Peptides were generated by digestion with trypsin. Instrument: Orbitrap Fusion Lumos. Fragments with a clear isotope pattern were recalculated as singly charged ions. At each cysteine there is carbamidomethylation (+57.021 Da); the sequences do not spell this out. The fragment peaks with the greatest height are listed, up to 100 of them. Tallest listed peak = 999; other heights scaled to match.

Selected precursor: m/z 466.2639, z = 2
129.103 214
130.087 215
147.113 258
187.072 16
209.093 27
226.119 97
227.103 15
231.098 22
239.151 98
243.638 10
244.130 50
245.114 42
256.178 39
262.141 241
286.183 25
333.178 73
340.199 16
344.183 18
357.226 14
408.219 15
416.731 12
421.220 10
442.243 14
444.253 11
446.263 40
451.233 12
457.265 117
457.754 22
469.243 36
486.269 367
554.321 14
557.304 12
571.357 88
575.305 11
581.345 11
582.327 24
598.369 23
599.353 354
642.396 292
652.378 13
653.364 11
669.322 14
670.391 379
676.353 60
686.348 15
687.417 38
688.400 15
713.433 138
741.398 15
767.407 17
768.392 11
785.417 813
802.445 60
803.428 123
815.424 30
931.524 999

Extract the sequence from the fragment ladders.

The precursor at m/z 466.2639 with charge 2+ has a neutral mass of 930.513 Da.

The y series goes from the C-terminus, and its starting value is water plus a proton (19.018):
y1 147.113: +128.095 = K
y2 262.141: +115.028 = D
y3 333.178: +71.037 = A
y4 446.263: +113.085 = L/I
y5 575.305: +129.042 = E
y6 676.353: +101.048 = T
From the last y ion up to MH+: 255.17 = maybe R + V; order not shown

b series, reading in from the N-terminus, initial value a proton (1.007):
b2 256.178: +255.171 = maybe R + V; order not shown
b3 357.226: +101.048 = T
b4 486.269: +129.043 = E
b5 599.353: +113.084 = L/I
b6 670.391: +71.038 = A
b7 785.417: +115.026 = D
Subtract the last b ion from the whole peptide (MH+, less water): 128.09 = K

What the steps support is <255.171>TELADK; they leave the rest open. Each L may be isoleucine.

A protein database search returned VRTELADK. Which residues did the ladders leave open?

- VR: calculated 255.170, observed 255.171
Total: 930.513 Da calculated, 930.513 Da from the precursor.

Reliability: near certain, 99%
Assignments: 129.103 (y1-H2O), 130.087 (y1-NH3), 147.113 (y1), 187.072 (internal-AD), 231.098 (internal-TE), 239.151 (b2-NH3), 243.638 (b4^2), 244.130 (y2-H2O), 245.114 (y2-NH3), 256.178 (b2), 262.141 (y2), 333.178 (y3), 340.199 (b3-NH3), 344.183 (internal-TEL), 357.226 (b3), 408.219 (y7-NH3^2), 416.731 (y7^2), 446.263 (y4), 457.265 (parent-H2O^2), 457.754 (parent-NH3^2), 469.243 (b4-NH3), 486.269 (b4), 571.357 (a5), 575.305 (y5), 581.345 (b5-H2O), 582.327 (b5-NH3), 599.353 (b5), 642.396 (a6), 652.378 (b6-H2O), 653.364 (b6-NH3), 670.391 (b6), 676.353 (y6), 767.407 (b7-H2O), 768.392 (b7-NH3), 785.417 (b7), 815.424 (y7-NH3), 931.524 (parent)